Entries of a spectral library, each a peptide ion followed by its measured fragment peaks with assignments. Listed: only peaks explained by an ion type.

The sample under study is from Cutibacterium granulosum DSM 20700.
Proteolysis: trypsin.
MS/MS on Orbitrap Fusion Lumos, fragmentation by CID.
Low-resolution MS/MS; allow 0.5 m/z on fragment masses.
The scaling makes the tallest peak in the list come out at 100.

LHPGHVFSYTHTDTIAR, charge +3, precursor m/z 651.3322
- (851.73 100) = y15++
- (251.12 35) = b2
- (641.29 9) = b6
- (234.14 8) = b2-NH3
- (223.16 3) = a2
- (629.88 3) = b11-H2O++
- (407.41 2) = y7++
- (575.30 2) = y5
- (676.37 2) = y6
Match probability: 99%

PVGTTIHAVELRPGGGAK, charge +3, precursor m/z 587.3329
- (782.71 100) = y16++
- (832.36 13) = y17++
- (596.50 9) = y12++
- (197.12 8) = b2
- (653.09 6) = y13++
- (703.58 6) = y14++
- (486.33 5) = y6
- (355.15 5) = b4
- (169.13 4) = a2
- (1054.74 3) = y11
- (569.38 3) = b6
- (884.46 3) = y9
- (642.37 3) = y7
- (492.25 3) = y10++
- (254.16 2) = b3
- (983.67 2) = y10
Match probability: 99%